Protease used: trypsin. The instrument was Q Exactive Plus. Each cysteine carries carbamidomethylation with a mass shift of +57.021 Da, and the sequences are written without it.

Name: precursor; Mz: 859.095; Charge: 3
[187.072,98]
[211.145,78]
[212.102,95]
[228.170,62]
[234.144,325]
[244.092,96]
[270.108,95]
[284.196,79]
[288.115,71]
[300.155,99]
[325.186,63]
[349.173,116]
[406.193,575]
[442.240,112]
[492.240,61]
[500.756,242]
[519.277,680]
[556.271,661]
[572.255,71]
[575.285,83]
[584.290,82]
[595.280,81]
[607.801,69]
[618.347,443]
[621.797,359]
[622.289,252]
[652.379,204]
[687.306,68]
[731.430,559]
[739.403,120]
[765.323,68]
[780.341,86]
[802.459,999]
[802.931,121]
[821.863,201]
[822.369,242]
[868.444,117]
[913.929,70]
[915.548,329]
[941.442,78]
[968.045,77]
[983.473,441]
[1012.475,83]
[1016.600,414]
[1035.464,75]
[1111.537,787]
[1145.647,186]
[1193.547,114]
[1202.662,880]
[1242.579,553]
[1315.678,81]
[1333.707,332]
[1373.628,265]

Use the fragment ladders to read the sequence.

The precursor is at m/z 859.095, its charge is 3+, and its neutral mass is 2574.263 Da.

y ions, from the C-terminus, starting at water plus a proton (19.018):
y2 234.144: +215.126 = tentatively K + S, order unknown
y3 349.173: +115.029 = D
y4 406.193: +57.020 = G
y5 519.277: +113.084 = L/I
y6 618.347: +99.070 = V
y7 731.430: +113.083 = L/I
y8 802.459: +71.029 = A
y9 915.548: +113.089 = L/I
y10 1016.600: +101.052 = T
y11 1145.647: +129.047 = E
y12 1202.662: +57.015 = G
y13 1333.707: +131.045 = M
Delta mass, final y ion to intact peptide (MH+): 1241.56 = a gap, not read here

b ladder, read from the N-terminal end, beginning with a proton (1.007):
b(n) 442.240: +441.233 = a gap, not read here
b(n) 652.379: +210.139 = tentatively L/I + P, order unknown
b(n) 739.403: +87.024 = S
b(n) 868.444: +129.041 = E
b(n) 983.473: +115.029 = D
b(n) 1111.537: +128.064 = Q
b(n) 1242.579: +131.042 = M
b(n) 1373.628: +131.049 = M

Combined: [441.233][210.139]SEDQMMGETLALVLGD[215.126]. These steps give only the mass of each gap. L is written for L/I.

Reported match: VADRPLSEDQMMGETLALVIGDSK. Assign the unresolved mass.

441.233 Da is VADR, whose residues add up to 441.234.
210.139 Da is PL, whose residues add up to 210.137.
215.126 Da is SK, whose residues add up to 215.127.
Whole peptide: calculated 2574.267 Da, measured 2574.263.

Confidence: confident, 99%
Fragment annotation: y8 802.459; y12 1202.662; b10 1111.537; y5 519.277; b10 2+ 556.271; y4 406.193; y7 731.430; b11 1242.579; y6 618.347; b9 983.473; y10 1016.600; b11 2+ 621.797; y13 1333.707; y9 915.548; y2 234.144; b12 1373.628; b15-NH3 2+ 822.369; b6 652.379; b15-H2O 2+ 821.863; y11 1145.647; b7 739.403; b8 868.444; y3 349.173; b4 442.240; internal-AD 187.072; internal-DQ 244.092; b14 2+ 780.341; y13-H2O 1315.678; internal-ALV 284.196; internal-PL 211.145; b17-H2O 2+ 913.929; b12 2+ 687.306; b9 2+ 492.240